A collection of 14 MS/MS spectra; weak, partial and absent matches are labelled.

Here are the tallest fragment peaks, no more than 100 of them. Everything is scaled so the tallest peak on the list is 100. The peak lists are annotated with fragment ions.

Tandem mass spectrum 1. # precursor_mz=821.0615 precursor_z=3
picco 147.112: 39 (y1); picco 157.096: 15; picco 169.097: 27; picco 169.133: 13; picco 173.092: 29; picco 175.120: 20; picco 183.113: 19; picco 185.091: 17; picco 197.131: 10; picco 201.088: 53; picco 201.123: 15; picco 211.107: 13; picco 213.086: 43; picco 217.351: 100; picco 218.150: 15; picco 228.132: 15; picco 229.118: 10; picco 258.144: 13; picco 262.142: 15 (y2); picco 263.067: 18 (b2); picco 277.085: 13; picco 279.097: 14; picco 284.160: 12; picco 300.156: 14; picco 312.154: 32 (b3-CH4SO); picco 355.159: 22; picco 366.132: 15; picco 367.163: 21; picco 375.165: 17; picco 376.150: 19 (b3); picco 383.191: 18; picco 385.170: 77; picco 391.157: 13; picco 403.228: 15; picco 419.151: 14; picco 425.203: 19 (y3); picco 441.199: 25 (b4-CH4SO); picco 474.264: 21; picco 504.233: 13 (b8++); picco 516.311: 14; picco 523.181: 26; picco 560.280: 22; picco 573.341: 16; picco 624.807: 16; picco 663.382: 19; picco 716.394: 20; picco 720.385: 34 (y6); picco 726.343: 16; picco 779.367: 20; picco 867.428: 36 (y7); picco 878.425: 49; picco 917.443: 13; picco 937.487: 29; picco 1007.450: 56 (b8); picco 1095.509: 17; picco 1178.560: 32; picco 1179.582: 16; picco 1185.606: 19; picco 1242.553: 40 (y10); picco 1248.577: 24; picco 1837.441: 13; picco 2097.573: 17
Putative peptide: M(+15.99)DLEKPNYIVPDYM(+15.99)PVVYDK, 90%
Modified residues: oxidation on M1 and oxidation on M14; Chemical formula: C112H169N23O35S2; Neutral mass: 2460.163 Da

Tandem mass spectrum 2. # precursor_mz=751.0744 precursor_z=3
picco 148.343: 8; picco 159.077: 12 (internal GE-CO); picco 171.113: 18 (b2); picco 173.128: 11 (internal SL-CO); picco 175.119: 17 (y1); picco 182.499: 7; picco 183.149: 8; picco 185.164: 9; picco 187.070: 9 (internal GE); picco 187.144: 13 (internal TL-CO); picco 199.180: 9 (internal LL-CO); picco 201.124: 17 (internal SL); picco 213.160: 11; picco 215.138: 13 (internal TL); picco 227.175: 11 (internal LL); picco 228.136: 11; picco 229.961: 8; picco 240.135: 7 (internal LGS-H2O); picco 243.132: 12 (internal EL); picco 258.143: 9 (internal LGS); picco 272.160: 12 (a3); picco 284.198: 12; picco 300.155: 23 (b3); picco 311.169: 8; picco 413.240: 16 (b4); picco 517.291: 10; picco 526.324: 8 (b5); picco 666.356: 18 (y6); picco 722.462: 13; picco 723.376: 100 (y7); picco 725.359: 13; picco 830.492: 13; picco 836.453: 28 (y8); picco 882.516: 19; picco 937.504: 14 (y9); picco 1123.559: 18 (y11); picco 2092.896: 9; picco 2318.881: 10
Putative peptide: LGELLFPSSLAGETLGSFSGLR, 90%
Modified residues: none; Chemical formula: C102H163N25O32; Neutral mass: 2250.201 Da

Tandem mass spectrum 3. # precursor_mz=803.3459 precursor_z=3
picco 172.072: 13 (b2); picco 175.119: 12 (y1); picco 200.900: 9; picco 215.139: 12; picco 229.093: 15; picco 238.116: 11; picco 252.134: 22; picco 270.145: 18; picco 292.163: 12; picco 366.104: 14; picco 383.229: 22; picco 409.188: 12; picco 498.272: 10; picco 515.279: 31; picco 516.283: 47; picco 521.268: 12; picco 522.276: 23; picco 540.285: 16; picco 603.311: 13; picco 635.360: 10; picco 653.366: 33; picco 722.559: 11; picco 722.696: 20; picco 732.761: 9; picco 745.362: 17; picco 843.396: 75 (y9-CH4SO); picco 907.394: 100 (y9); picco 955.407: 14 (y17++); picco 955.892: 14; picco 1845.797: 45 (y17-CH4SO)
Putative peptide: GNNNVM(+15.99)SNYEAYKPSTGAM(+15.99)GDR, 60%
Neutral mass: 2407.016 Da

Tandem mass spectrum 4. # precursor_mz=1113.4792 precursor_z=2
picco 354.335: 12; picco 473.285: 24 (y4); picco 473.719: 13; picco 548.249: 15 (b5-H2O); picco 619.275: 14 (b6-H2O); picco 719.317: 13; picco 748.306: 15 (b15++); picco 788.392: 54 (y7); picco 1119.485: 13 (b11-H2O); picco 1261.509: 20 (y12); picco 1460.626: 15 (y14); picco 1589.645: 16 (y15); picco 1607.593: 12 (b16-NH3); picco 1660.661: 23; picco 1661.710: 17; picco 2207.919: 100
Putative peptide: EPTTHAEAQGDEGDGEEGLQR, 90%
Modified residues: none; Chemical formula: C88H136N28O40; Neutral mass: 2224.944 Da

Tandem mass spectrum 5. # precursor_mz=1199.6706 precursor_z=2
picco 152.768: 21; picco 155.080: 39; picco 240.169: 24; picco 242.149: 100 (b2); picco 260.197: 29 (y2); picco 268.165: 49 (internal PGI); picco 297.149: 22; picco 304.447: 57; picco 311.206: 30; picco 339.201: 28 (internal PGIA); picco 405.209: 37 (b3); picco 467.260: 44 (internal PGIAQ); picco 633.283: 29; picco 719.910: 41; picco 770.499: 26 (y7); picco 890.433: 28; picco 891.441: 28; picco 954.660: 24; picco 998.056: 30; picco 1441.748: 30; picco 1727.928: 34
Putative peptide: IQYPGIAQSIQSDVQNLLAVLK, 60%
Neutral mass: 2397.327 Da

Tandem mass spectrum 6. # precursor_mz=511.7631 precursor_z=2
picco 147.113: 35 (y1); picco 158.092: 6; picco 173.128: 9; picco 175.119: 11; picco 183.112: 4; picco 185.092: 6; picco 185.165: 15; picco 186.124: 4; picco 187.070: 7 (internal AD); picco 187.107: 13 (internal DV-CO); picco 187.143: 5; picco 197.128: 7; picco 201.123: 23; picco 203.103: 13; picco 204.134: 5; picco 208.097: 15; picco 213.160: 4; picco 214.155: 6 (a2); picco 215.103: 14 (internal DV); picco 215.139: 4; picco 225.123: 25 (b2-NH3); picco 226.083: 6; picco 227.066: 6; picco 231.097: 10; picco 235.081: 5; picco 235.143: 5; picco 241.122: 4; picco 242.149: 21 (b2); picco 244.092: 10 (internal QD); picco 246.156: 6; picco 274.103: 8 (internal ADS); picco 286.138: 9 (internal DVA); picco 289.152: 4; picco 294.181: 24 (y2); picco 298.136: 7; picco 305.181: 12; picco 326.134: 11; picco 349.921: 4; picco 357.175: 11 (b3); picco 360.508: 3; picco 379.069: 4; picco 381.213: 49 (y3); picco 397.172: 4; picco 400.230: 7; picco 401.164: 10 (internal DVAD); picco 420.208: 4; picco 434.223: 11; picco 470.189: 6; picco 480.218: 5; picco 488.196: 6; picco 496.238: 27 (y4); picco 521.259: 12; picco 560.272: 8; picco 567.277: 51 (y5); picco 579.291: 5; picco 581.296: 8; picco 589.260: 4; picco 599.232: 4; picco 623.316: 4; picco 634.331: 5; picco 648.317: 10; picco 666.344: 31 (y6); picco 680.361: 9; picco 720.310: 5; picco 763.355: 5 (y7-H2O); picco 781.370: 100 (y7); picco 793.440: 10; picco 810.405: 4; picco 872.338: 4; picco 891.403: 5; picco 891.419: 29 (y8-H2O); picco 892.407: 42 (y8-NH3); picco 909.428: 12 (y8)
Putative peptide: LQDVADSFK, 99%
Modified residues: none; Chemical formula: C45H71N11O16; Neutral mass: 1021.512 Da

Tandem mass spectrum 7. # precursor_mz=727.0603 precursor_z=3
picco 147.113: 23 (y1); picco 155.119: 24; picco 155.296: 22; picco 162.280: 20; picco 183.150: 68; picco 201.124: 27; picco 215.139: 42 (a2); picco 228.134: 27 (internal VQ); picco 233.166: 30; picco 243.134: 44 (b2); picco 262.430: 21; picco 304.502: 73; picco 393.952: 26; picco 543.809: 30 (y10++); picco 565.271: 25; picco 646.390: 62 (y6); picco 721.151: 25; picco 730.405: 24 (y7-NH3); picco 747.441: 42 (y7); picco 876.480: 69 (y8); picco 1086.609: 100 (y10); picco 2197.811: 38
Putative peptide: ELFVQSEIFPLETPAFAIK, 90%
Modified residues: none; Chemical formula: C105H159N21O29; Neutral mass: 2178.159 Da

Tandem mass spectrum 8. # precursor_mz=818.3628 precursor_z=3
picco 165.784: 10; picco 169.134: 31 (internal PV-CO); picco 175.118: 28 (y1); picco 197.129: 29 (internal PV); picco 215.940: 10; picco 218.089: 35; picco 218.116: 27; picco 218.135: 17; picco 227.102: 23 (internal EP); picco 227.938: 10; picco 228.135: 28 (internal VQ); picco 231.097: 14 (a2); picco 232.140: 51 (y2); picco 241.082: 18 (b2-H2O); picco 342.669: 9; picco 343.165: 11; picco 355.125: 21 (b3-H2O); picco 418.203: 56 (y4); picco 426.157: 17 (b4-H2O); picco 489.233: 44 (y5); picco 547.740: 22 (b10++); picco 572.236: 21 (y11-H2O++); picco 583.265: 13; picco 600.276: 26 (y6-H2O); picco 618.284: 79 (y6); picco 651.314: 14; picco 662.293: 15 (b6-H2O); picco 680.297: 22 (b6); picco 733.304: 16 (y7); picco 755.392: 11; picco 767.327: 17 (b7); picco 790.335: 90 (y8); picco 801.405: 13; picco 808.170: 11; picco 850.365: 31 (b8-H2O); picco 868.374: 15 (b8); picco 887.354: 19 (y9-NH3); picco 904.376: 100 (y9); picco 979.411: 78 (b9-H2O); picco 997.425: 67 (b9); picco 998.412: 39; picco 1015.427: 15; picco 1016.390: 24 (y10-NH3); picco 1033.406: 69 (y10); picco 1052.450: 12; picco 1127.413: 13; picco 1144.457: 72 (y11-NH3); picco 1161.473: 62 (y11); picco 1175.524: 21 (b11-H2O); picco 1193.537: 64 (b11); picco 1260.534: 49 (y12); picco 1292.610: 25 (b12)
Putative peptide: EENAVHSTEPVVQENGDEAGEGR, 99%
Modified residues: none; Chemical formula: C98H153N31O43; Neutral mass: 2452.067 Da

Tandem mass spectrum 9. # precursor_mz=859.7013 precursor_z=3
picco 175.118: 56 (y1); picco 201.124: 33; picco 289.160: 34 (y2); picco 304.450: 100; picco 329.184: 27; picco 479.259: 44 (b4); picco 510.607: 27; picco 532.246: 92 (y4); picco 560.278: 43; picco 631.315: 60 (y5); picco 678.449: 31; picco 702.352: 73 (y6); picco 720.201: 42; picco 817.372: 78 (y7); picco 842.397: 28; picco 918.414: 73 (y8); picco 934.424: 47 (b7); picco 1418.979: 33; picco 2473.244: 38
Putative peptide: ELVHYYEQTSDM(+15.99)M(+15.99)TDAVNENR, 90%
Modified residues: oxidation on M12 and oxidation on M13; Chemical formula: C106H161N29O42S2; Neutral mass: 2576.082 Da

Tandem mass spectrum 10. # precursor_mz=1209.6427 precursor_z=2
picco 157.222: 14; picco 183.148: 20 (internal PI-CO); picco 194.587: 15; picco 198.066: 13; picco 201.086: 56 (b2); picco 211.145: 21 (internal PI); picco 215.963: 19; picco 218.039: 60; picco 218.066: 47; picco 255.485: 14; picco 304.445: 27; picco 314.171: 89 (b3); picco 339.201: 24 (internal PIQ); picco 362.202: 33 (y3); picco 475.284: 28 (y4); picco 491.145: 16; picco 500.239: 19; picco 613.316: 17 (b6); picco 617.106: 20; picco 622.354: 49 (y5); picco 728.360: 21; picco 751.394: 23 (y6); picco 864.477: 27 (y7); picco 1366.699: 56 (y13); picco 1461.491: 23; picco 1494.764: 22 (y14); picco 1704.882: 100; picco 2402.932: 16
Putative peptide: AELLGETPIQGSATSVLEFLSQK, 90%
Modified residues: none; Chemical formula: C107H176N26O37; Neutral mass: 2417.271 Da

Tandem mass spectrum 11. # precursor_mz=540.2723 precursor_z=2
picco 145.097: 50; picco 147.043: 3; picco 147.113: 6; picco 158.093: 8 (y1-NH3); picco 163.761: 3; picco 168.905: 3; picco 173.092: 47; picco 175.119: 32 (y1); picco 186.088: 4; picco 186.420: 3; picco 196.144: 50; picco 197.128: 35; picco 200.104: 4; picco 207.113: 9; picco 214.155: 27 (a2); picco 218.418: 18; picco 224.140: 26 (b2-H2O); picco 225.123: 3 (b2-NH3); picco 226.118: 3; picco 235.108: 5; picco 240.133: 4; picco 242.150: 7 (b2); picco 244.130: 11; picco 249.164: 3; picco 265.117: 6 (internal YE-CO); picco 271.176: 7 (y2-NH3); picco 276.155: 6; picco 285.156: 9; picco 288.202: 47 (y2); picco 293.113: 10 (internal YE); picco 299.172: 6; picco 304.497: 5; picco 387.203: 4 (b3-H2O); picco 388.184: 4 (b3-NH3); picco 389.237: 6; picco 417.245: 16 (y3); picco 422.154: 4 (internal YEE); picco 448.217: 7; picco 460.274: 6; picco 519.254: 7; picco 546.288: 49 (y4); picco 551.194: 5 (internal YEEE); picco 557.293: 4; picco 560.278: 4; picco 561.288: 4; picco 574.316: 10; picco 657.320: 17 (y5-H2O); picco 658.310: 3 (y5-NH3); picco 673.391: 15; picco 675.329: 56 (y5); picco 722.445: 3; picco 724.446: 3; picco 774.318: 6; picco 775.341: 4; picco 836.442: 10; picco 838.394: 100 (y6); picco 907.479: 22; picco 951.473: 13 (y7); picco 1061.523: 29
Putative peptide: QLYEEEIR, 99%
Modified residues: none; Chemical formula: C47H74N12O17; Neutral mass: 1078.530 Da

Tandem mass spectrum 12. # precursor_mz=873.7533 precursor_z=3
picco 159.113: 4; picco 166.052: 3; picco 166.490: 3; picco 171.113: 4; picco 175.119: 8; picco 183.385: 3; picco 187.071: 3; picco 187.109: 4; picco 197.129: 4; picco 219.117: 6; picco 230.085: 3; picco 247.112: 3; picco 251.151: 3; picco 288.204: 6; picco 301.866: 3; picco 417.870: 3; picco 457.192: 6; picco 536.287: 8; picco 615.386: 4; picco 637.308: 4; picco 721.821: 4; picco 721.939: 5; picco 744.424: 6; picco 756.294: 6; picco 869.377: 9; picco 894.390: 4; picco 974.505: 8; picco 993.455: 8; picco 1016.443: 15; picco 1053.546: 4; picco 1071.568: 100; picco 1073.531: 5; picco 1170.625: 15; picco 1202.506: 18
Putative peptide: none found
Neutral mass: 2618.238 Da

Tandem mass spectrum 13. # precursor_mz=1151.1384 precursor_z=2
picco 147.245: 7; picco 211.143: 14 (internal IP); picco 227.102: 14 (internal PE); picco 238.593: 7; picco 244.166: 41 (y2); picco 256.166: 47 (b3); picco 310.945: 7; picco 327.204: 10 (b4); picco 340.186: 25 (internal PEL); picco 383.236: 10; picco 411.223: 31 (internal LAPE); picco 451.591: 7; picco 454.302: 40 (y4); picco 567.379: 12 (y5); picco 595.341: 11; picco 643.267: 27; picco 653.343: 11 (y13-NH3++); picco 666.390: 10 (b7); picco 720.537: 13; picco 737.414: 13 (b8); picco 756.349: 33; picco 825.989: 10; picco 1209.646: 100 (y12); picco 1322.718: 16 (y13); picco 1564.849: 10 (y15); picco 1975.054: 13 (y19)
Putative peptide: AALAPELALEIPSGSQADIPLPK, 90%
Modified residues: none; Chemical formula: C104H173N25O33; Neutral mass: 2300.262 Da

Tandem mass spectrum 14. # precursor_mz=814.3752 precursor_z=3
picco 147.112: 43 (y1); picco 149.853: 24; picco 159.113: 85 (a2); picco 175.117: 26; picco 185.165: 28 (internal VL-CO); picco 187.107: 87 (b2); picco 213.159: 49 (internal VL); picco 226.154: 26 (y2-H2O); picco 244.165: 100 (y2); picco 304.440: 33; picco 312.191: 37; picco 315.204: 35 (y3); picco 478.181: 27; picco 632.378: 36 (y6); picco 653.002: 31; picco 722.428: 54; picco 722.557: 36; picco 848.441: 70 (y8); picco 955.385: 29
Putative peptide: SVLGPEDFM(+15.99)DEEDLSEFGIAPK, 90%
Modified residues: oxidation on M9; Chemical formula: C107H161N23O40S; Neutral mass: 2440.104 Da

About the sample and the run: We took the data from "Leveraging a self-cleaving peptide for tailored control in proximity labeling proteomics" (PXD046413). Sampled organism(s): Homo sapiens. Digestion protease: trypsin. MS used: Q Exactive HF. Fragments with a clear isotope pattern were recalculated as singly charged ions.